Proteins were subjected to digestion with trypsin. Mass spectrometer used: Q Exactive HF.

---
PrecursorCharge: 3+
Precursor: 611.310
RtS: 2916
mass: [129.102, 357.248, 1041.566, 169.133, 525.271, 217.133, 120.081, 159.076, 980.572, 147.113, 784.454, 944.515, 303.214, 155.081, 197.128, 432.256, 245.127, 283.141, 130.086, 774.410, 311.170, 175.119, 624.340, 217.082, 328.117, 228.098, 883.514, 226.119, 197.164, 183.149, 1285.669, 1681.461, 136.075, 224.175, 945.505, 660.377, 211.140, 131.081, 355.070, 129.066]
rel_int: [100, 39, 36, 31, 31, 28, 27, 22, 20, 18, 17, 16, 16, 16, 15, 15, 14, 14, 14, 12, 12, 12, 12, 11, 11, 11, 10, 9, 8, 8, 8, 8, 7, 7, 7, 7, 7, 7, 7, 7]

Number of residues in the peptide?
It contains 17 residues.

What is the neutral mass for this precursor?
By the relation M = (m/z − 1.00728) × 3, M is 1830.908 Da.

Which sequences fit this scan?
TGSEATPFPGLNIDEKR
Confidence: 99%
Not ruled out: -

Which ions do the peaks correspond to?
mz,ion
120.081,immonium F
131.081,a(2)
159.076,b(2)
175.119,y(1)
228.098,b(3)-H2O
303.214,y(2)
432.256,y(3)
774.410,y(6)
944.515,y(8)
1041.566,y(9)